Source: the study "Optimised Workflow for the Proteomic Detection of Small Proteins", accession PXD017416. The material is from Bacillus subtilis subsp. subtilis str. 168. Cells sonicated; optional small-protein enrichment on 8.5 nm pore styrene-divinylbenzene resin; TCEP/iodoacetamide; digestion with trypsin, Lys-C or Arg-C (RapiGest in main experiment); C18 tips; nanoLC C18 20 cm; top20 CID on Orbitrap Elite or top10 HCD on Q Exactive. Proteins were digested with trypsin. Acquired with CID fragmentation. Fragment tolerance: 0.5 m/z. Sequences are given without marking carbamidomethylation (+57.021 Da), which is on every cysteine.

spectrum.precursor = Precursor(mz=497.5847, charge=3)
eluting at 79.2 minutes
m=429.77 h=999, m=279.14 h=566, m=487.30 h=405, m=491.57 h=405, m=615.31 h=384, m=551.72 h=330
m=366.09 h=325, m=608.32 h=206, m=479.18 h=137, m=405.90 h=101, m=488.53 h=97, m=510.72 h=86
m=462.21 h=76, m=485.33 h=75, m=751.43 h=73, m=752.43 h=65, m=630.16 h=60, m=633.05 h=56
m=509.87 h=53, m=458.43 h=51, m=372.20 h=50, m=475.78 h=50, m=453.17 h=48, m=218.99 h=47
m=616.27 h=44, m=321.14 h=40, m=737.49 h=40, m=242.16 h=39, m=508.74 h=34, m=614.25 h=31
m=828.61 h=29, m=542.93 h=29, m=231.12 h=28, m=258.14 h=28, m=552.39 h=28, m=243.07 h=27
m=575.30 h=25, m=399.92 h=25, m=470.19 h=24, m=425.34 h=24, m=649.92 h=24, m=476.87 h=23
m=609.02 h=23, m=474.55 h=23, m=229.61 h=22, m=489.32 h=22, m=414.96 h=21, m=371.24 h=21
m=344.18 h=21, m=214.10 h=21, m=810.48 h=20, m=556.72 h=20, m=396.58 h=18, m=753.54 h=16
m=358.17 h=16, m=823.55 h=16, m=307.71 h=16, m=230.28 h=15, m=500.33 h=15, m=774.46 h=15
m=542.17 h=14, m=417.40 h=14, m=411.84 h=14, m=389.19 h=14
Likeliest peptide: QFLEDPFRPGER, probability 99%
Modified residues: none | Molecular formula: C67H99N19O20 | Precursor mass error: +0.6 ppm | Bond coverage: 6 of 11 | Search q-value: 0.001 | Measured neutral mass: 1489.732 Da
Annotation: 258.14 -> b2-H2O, 366.09 -> b6²⁺, 371.24 -> b3-H2O, 405.90 -> y10³⁺, 429.77 -> y7²⁺, 479.18 -> y8-NH3²⁺, 487.30 -> y8²⁺, 491.57 -> p-H2O³⁺, 551.72 -> y9²⁺, 608.32 -> y10²⁺, 614.25 -> y5, 615.31 -> b5-H2O